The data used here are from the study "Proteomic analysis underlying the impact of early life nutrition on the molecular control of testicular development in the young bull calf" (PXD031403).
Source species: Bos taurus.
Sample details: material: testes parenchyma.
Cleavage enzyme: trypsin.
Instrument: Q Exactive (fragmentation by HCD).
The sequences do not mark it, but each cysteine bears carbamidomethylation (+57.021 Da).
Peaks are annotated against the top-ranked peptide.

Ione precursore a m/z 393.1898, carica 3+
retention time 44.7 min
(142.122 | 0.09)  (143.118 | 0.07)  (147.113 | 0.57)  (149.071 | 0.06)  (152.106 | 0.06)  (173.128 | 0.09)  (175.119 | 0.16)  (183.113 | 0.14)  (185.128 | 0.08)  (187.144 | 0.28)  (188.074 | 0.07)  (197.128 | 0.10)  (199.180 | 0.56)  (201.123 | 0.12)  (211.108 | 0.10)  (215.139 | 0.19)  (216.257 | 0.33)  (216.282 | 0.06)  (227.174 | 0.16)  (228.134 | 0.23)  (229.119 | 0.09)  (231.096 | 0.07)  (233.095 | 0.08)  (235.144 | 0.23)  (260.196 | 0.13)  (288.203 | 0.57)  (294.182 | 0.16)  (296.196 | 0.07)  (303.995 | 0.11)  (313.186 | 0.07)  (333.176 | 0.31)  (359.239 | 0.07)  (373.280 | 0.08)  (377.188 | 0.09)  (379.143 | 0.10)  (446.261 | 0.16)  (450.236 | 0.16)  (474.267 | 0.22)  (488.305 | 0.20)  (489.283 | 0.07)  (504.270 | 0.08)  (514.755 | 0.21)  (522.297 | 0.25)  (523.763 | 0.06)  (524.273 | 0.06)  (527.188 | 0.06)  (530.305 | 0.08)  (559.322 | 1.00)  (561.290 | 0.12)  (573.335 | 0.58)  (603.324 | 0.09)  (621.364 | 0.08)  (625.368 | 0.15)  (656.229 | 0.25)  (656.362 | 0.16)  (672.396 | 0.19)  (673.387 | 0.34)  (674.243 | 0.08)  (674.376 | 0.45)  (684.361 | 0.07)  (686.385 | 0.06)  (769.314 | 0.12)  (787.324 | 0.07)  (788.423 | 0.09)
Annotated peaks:
147.113  y1
187.144  y3++
233.095  a2
260.196  y2
313.186  y5++
373.280  y3
450.236  y7-H2O++
488.305  y4
514.755  y8-H2O++
523.763  y8++
625.368  y5
788.423  y6
Best hit: MEEYHDLLK
Match confidence: 0.99
Mods: none
Molecular formula: C52H80N12O17S
Monoisotopic mass: 1176.5485 Da
Precursor error: -0.8 ppm
Matched intensity: 19%
Cleavages seen: 7 of 8
From protein: Nesprin-2 (SYNE2, F1MF78)
Position in protein: 3794-3802
Organism: Bos taurus
Stretches of unproven order: none